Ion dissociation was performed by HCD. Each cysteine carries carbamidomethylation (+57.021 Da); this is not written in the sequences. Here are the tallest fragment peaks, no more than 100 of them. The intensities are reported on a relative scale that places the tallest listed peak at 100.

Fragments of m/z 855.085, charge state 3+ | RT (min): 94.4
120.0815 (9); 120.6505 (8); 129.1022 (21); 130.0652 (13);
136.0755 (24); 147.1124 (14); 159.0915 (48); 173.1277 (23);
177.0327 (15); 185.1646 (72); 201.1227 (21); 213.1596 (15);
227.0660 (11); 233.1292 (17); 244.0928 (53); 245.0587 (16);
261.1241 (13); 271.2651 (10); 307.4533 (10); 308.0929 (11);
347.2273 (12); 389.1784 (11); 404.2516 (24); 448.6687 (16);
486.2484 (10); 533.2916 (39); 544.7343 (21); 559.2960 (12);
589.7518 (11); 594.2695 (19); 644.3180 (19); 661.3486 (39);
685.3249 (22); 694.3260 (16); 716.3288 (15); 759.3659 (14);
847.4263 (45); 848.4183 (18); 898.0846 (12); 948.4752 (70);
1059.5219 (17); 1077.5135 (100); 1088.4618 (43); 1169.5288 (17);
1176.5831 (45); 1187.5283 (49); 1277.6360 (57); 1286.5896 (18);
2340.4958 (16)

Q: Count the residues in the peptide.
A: Residues: 22.

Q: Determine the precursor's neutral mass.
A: 2562.233 Da, calculated as (m/z − 1.00728) × 3.

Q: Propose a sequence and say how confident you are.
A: DQGQSWKEEVVTVETWQEGSLK
Est. probability: 99%
Runners-up: none found

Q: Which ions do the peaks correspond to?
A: y9 1077.51, y8 948.48, y11 1277.64, b2 244.09, b10 1187.53, W immonium 159.09, y10 1176.58, y7 847.43, b9 1088.46, y6 661.35, y5 533.29, y4 404.25, internal VT-28 173.13, b12-18^2 685.32, y1-18 129.10, internal VT 201.12, b9^2 544.73, b10^2 594.27, y6-17 644.32, b11 1286.59, b10-18 1169.53, b12^2 694.33, y1 147.11, y3 347.23, b2-17 227.07